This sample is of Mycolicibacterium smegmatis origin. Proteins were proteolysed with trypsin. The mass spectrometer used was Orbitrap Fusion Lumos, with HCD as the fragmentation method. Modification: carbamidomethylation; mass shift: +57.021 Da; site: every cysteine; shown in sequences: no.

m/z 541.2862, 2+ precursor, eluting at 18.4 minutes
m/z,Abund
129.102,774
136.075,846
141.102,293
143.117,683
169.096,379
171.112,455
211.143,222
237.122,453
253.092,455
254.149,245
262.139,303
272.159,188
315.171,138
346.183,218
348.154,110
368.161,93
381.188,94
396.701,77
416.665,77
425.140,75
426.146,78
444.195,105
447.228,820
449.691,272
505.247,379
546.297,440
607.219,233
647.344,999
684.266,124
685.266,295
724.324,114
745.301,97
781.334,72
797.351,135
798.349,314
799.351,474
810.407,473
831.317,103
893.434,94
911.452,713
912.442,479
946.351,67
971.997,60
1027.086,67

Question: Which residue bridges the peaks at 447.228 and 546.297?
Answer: Here the gap is 99.069, a match for valine (V) with its residue mass of 99.068.

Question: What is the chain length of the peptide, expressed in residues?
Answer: Length: 10 residues.

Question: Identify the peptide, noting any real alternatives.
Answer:
#1 AVTYTVTGNR [near certain]

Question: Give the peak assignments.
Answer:
136.075 → immonium Y
143.117 → a2
171.112 → b2
254.149 → b3-H2O
272.159 → b3
315.171 → y6-H2O 2+
346.183 → y3
396.701 → y7-H2O 2+
447.228 → y4
546.297 → y5
647.344 → y6
810.407 → y7
911.452 → y8

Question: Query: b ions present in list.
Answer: b2 and b3.